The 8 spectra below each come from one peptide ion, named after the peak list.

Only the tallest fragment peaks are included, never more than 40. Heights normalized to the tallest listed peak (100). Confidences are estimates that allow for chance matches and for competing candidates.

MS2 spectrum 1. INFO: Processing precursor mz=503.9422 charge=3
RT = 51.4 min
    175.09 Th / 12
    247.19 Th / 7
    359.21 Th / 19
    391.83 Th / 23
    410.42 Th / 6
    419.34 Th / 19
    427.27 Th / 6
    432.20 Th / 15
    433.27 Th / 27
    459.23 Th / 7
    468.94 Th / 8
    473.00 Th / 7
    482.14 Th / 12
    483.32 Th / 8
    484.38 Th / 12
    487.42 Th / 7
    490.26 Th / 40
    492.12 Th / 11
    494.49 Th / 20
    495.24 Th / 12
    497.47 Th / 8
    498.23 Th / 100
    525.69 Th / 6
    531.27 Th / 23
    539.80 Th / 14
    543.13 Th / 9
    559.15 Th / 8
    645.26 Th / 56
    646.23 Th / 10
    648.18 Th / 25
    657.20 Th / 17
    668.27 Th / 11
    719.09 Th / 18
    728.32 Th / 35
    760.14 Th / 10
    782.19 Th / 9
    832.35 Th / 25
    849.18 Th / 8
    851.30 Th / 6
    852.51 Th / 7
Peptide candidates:
1. (+229.16)-LAENAHNVWAR	almost certain
Modifications: a TMT 6/10/11-plex tag on the N-terminus; Precursor error: -0.2 ppm
Peak annotations: 175.09 -> y1, 391.83 -> y6^2+, 427.27 -> y7^2+, 432.20 -> y3, 433.27 -> b6^2+, 484.38 -> y8^2+, 490.26 -> b7^2+, 498.23 -> p-18^3+, 531.27 -> y4, 539.80 -> b8^2+ or y9-18^2+, 543.13 -> b3, 645.26 -> y5, 646.23 -> y5 M+1, 657.20 -> b4, 668.27 -> b10^2+, 728.32 -> b5, 782.19 -> y6

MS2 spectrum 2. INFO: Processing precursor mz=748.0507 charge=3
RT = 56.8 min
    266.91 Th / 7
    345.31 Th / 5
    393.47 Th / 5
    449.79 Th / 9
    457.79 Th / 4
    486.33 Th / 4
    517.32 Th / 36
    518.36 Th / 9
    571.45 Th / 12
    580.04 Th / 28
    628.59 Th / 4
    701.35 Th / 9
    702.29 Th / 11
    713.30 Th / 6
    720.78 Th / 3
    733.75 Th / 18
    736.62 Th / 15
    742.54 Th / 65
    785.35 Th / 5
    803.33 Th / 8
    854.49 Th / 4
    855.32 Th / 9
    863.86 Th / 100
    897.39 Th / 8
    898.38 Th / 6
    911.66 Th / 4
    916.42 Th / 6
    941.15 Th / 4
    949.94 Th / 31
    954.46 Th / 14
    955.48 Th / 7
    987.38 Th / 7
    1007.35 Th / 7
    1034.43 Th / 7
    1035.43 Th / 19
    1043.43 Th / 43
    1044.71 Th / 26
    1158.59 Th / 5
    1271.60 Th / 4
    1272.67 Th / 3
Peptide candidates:
1. (+229.16)-DGDGQTLANGLGPVGESNRR	almost certain
Modifications: a TMT 6/10/11-plex tag on the N-terminus; Precursor error: +0.1 ppm
Peak annotations: 345.31 -> b1, 457.79 -> y8^2+, 486.33 -> y9^2+, 517.32 -> b3, 518.36 -> b3 M+1, 571.45 -> y11^2+, 580.04 -> b10^2+, 628.59 -> y12^2+, 701.35 -> y6-17, 702.29 -> b5, 713.30 -> b13^2+, 785.35 -> b6-18, 803.33 -> b6, 854.49 -> y17-18^2+, 863.86 -> y17^2+, 897.39 -> y8-17, 916.42 -> b7, 949.94 -> y19^2+, 954.46 -> y9-17, 955.48 -> y9-17 M+1, 987.38 -> b8, 1034.43 -> b19^2+, 1158.59 -> b10, 1271.60 -> b11, 1272.67 -> b11 M+1

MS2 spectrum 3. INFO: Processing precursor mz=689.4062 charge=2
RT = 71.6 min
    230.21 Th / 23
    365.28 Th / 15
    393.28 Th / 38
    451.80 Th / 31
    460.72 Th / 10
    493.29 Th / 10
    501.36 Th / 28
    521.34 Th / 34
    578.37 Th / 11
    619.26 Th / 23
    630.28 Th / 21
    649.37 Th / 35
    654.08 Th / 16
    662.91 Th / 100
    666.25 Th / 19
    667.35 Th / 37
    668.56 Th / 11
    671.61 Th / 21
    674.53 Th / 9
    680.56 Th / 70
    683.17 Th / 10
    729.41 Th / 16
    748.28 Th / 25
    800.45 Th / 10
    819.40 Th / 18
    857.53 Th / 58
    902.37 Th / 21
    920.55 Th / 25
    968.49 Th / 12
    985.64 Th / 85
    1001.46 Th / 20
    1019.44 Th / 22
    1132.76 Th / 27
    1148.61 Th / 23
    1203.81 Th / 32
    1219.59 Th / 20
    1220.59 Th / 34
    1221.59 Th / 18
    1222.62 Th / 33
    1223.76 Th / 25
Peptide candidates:
1. (+229.16)-YQGAVATVIAR	almost certain
Modifications: a TMT 6/10/11-plex tag on the N-terminus; Precursor error: -0.0 ppm
Peak annotations: 365.28 -> a1, 393.28 -> b1, 493.29 -> a2 or y10^2+, 521.34 -> b2, 578.37 -> b3, 649.37 -> b4, 680.56 -> p-18^2+, 729.41 -> y7, 800.45 -> y8, 819.40 -> b6, 857.53 -> y9, 920.55 -> b7, 968.49 -> y10-17, 985.64 -> y10, 1132.76 -> b9, 1203.81 -> b10

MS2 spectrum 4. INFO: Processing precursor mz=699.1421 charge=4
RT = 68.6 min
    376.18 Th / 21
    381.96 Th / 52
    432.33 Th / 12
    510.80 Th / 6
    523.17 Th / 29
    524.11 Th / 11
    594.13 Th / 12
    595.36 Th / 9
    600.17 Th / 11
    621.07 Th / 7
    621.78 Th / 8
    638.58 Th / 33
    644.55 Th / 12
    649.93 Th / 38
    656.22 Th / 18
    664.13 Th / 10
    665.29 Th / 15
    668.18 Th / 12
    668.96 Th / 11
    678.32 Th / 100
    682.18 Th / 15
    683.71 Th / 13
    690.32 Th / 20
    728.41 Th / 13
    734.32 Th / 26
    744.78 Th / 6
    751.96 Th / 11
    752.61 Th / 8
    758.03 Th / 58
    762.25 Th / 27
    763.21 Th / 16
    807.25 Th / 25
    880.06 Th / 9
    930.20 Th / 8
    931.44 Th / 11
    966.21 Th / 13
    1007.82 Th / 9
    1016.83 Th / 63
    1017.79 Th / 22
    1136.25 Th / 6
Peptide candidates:
1. (+229.16)-QC(+57.02)PSIVPQVHIQAATATPAAFK(+229.16)	highly likely
Modifications: a TMT 6/10/11-plex tag on the N-terminus, carbamidomethylation on C2 and a TMT 6/10/11-plex tag on K22; Precursor error: -0.7 ppm
Peak annotations: 376.18 -> y1, 381.96 -> y5^2+, 432.33 -> y6^2+, 523.17 -> y2, 524.11 -> y2 M+1, 594.13 -> y3, 665.29 -> y4, 744.78 -> b11^2+, 762.25 -> y5, 763.21 -> y5 M+1, 880.06 -> b14^2+, 930.20 -> b15^2+, 931.44 -> y16-18^2+, 966.21 -> b16^2+, 1016.83 -> b17^2+, 1136.25 -> b20^2+

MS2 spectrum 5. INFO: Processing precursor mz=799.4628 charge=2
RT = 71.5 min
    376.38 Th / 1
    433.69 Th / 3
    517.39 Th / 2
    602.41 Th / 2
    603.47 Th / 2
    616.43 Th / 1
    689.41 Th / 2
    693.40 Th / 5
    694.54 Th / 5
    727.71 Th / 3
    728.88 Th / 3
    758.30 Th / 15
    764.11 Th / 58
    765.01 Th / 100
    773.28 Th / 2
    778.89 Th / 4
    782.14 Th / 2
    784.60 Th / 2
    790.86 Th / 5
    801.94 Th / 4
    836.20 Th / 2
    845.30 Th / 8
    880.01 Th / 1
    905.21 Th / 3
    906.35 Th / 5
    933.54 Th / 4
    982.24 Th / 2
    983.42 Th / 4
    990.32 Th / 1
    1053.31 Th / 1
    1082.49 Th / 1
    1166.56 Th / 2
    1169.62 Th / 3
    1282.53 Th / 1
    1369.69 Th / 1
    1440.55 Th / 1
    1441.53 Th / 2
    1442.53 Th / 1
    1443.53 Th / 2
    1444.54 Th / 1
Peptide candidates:
1. (+229.16)-SLSVSSDFLGK(+229.16)	highly likely
Modifications: a TMT 6/10/11-plex tag on the N-terminus and a TMT 6/10/11-plex tag on K11; Precursor error: -1.1 ppm
Peak annotations: 693.40 -> y4

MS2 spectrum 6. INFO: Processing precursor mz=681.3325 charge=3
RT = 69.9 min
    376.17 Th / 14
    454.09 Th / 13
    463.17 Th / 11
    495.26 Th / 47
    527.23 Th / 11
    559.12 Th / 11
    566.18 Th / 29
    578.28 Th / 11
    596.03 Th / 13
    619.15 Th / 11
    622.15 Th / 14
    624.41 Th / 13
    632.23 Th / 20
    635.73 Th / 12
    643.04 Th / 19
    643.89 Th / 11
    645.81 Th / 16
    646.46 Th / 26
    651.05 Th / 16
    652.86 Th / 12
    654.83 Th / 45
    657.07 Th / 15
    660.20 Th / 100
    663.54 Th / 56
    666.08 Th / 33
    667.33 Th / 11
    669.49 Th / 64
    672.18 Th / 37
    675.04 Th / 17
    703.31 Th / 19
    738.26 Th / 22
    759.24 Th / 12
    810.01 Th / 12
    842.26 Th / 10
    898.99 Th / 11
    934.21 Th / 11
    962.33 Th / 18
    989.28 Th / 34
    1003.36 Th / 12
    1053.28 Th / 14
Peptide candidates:
1. (+229.16)-ASYASTDQPSWMELAR	highly likely
Modifications: a TMT 6/10/11-plex tag on the N-terminus; Precursor error: -1.0 ppm
Peak annotations: 495.26 -> y8^2+, 527.23 -> b8^2+, 559.12 -> y9^2+, 619.15 -> y5, 622.15 -> b4, 703.31 -> b11-18^2+, 842.26 -> b13^2+, 898.99 -> b14^2+, 934.21 -> b15^2+, 989.28 -> y8, 1053.28 -> b8

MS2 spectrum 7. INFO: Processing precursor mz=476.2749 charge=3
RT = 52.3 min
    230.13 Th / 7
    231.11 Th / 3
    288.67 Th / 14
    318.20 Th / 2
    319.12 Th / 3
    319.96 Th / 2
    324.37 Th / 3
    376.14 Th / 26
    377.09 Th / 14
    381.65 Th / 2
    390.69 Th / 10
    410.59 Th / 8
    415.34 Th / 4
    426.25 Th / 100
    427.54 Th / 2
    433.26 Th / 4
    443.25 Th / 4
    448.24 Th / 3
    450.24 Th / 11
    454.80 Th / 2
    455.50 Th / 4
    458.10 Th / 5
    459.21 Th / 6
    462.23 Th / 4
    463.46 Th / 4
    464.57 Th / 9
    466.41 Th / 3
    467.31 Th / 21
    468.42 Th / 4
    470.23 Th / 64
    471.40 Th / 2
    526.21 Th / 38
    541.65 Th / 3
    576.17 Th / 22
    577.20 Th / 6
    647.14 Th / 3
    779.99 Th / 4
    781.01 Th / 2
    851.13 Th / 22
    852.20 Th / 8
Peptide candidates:
1. (+229.16)-SYNWAVTK(+229.16)	highly likely
Modifications: a TMT 6/10/11-plex tag on the N-terminus and a TMT 6/10/11-plex tag on K8; Precursor error: +0.5 ppm
Peak annotations: 288.67 -> y3^2+, 376.14 -> y1, 390.69 -> b4^2+, 426.25 -> b5^2+, 459.21 -> y2-18, 470.23 -> p-18^3+, 526.21 -> b7^2+, 576.17 -> y3, 647.14 -> y4, 851.13 -> b5, 852.20 -> b5 M+1

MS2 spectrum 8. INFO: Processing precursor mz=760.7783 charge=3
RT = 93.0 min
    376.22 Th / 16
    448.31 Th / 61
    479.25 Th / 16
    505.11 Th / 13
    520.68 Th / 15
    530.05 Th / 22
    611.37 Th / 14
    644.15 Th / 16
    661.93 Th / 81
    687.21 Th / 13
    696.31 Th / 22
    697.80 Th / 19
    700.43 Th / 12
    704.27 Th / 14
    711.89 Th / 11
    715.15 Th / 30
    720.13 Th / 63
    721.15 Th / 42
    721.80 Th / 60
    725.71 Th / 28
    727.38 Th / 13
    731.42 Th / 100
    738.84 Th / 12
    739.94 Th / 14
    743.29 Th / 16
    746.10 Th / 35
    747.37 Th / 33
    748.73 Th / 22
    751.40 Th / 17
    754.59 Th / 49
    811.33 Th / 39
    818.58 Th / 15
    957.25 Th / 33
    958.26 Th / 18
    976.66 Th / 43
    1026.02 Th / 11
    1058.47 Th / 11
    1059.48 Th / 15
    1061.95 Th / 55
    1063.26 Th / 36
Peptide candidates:
1. (+229.16)-VSVEDVTVLVDYTVRK(+229.16)	highly likely
Modifications: a TMT 6/10/11-plex tag on the N-terminus and a TMT 6/10/11-plex tag on K16; Precursor error: -0.5 ppm
Peak annotations: 376.22 -> y1, 448.31 -> y5^2+, 530.05 -> b8^2+, 711.89 -> y10^2+, 976.66 -> y15^2+, 1058.47 -> b8

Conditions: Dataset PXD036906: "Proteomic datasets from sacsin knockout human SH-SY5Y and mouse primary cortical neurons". Material from Mus musculus was analysed. Protease used: trypsin. For these spectra the fragmentation method was CID. The fragment scans are low resolution (about ±0.5 m/z).